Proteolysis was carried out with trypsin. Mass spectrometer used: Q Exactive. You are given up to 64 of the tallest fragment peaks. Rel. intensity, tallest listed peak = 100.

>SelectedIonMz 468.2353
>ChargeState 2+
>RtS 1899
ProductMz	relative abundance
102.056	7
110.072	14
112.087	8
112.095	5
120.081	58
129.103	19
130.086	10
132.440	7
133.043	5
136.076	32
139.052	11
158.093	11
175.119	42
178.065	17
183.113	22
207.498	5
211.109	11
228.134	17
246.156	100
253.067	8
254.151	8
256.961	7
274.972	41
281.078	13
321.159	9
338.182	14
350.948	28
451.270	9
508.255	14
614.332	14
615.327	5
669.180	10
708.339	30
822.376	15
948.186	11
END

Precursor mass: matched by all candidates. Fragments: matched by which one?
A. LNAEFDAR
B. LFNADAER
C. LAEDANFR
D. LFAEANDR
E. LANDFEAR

Best fit: A

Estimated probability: 99%
Assignments:
- y(1), 175.119
- y(2), 246.156
- y(4), 508.255
- y(6), 708.339
- y(7), 822.376
- b(2), 228.134
- y(1)-NH3, 158.093
- b(2)-NH3, 211.109
- immonium E, 102.056
- immonium R-NH3, 112.087
- immonium F, 120.081